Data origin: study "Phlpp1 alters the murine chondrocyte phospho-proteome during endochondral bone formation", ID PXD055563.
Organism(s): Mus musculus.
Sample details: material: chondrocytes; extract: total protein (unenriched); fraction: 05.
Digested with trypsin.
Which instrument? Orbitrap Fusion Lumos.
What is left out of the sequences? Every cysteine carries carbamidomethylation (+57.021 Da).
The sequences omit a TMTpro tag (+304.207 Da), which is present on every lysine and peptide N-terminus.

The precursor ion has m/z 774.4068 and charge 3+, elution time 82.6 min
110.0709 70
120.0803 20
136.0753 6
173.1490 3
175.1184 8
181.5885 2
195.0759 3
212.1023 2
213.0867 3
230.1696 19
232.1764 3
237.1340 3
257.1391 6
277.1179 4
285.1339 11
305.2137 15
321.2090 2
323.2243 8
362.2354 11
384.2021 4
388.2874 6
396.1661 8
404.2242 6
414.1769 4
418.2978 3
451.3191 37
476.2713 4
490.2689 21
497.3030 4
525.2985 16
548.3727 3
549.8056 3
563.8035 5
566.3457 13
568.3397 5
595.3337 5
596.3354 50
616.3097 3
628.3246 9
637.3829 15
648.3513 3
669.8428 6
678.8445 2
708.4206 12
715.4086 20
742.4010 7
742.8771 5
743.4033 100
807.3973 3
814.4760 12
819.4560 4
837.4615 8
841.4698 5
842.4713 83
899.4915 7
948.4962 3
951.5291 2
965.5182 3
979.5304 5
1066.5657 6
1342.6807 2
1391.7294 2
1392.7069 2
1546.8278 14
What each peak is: 451.3191 (y1 +K) | 566.3457 (y2 +D) | 637.3829 (y3 +A) | 708.4206 (y4 +A) | 837.4615 (y5 +E) | 965.5182 (y6 +Q) | 1066.5657 (y7 +T) | 1342.6807 (y9 +FE) | 362.2354 (b1 +G) | 525.2985 (b2 +Y) | 596.3354 (b3 +A) | 743.4033 (b4 +F) | 842.4713 (b5 +V) | 979.5304 (b6 +H) | 490.2689 (b6++) | 563.8035 (b7++ +F) | 628.3246 (b8++ +E) | 678.8445 (b9++ +T) | 742.8771 (b10++ +Q) | 807.3973 (b11++ +E) | 819.4560 (y5-H2O) | 948.4962 (y6-NH3) | 669.8428 (b9-H2O++) | 497.3030 (a2) | 568.3397 (a3) | 715.4086 (a4) | 814.4760 (a5) | 951.5291 (a6) | 237.1340 (int. VH) | 257.1391 (int. HF-CO) | 277.1179 (int. FE) | 285.1339 (int. HF) | 384.2021 (int. FVH) | 396.1661 (int. HFE-H2O) | 414.1769 (int. HFE) | 110.0709 (H immonium) | 120.0803 (F immonium) | 136.0753 (Y immonium) | 305.2137 (tag ion)
Possible peptides:
1. GYAFVHFETQEAADK | 99%
Calculated monoisotopic mass: 2320.1985 Da
Error: +0.0 ppm
Cleavages seen: 14 of 14
Organism: Mus musculus